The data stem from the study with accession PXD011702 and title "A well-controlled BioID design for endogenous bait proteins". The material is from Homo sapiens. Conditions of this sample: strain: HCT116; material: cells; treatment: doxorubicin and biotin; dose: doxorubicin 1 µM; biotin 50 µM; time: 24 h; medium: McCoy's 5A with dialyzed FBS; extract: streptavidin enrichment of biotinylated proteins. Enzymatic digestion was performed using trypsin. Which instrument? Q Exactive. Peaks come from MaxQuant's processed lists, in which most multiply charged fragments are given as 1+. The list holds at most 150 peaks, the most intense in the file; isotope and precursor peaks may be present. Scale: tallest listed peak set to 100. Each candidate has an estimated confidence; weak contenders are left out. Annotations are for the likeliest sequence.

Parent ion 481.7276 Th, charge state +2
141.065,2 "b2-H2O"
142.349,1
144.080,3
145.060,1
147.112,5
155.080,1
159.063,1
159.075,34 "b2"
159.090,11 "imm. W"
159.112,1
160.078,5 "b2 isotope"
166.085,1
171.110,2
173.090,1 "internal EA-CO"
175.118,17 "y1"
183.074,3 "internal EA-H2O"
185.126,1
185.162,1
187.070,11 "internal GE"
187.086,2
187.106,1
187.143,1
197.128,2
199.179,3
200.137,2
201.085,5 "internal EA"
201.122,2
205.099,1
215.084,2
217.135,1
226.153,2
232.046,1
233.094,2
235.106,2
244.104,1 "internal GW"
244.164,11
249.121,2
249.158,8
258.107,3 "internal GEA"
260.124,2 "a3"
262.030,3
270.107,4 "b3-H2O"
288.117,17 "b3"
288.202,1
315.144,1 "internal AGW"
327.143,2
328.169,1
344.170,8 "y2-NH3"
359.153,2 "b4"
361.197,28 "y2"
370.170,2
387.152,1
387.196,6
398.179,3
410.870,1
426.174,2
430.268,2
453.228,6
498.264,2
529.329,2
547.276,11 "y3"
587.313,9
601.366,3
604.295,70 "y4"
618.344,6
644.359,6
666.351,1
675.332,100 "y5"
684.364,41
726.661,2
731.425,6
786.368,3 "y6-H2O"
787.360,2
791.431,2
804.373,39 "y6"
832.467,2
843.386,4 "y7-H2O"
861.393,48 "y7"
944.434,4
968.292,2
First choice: TGEAGWWR
Confidence: 0.99
Modified residues: none | Elemental formula: C44H59N13O12 | Theoretical neutral mass: 961.4406 Da | Precursor error: +0.0 ppm | Share of listed intensity explained: 71% | Bonds covered: 7 of 7 | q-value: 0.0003 | Protein: CD2-associated protein (CD2AP, Q9Y5K6) | Residues: 303-310 | Species: Homo sapiens | Order not shown by the fragments: none